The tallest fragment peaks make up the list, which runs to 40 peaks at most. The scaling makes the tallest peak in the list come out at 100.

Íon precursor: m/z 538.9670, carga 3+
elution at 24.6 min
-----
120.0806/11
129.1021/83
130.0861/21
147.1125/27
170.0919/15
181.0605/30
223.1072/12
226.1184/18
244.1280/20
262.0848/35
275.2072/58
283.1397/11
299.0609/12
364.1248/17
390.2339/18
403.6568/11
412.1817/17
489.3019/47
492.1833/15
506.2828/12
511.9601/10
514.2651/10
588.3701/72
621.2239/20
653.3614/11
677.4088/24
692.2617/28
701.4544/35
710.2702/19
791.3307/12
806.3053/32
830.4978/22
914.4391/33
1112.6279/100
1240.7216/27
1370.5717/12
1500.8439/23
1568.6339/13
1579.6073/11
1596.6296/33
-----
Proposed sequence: NM[+15.9949]IKPGQELVVDKK
Match confidence: 99%
Modified residues: oxidation on M2
Molecular formula: C70H123N19O22S
Precursor error: -1.2 ppm
Bond coverage: 11 of 13
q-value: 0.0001
Order not fixed by the main ion series: P5-Q7
Peak identities: 129.1021 (y1-H2O); 130.0861 (y1-NH3); 147.1125 (y1); 244.1280 (int. DK); 262.0848 (b2); 275.2072 (y2); 283.1397 (int. PGQ); 390.2339 (y3); 412.1817 (int. PGQE); 489.3019 (y4); 514.2651 (b9++); 588.3701 (y5); 677.4088 (y12++); 701.4544 (y6); 830.4978 (y7); 914.4391 (b8); 1112.6279 (y10); 1240.7216 (y11); 1500.8439 (y13)

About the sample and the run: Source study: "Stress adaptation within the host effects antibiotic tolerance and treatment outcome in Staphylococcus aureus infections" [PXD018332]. In terms of species, the sample is from Staphylococcus aureus. Conditions of this sample: extract: insoluble protein fraction, trypsin digest. Digestion: trypsin. MS instrument: Q Exactive.